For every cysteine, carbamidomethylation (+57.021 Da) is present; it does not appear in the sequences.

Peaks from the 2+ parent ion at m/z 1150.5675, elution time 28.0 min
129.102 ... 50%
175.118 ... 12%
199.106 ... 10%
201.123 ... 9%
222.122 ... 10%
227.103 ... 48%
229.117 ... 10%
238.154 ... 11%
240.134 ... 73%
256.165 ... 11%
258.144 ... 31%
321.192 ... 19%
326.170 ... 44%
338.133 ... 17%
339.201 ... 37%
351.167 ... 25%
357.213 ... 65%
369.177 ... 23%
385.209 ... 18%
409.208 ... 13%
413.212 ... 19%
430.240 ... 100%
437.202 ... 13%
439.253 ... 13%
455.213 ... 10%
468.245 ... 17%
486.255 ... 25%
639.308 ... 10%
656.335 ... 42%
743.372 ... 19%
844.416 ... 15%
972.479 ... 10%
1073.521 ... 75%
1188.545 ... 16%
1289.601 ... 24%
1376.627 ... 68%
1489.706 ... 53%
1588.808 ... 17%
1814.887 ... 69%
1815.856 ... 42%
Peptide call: EKVEPEVLSTDTQTSPEPGTR, high
Elemental formula: C96H158N26O39
Calculated monoisotopic mass: 2299.1179 Da
Precursor error: +1.1 ppm
Explained intensity: 77%
Precursor neutral mass: 2299.120 Da
Order taken from the database: E1-K2, P5-V7, P16-E17, P18-T20
Peak assignments: 175.118 is y1, 199.106 is internal EP-CO, 201.123 is internal LS, 227.103 is internal EP, 229.117 is internal VE, 240.134 is b2-H2O, 258.144 is b2, 326.170 is internal VEP, 339.201 is b3-H2O, 357.213 is b3, 413.212 is y4-NH3, 430.240 is y4, 439.253 is internal PEVL, 455.213 is internal VEPE, 468.245 is b4-H2O, 486.255 is b4, 639.308 is y6-NH3, 656.335 is y6, 743.372 is y7, 844.416 is y8, 972.479 is y9, 1073.521 is y10, 1188.545 is y11, 1289.601 is y12, 1376.627 is y13, 1489.706 is y14, 1814.887 is y17

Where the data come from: Method used for fragmentation: HCD. Origin: chemical peptide synthesis.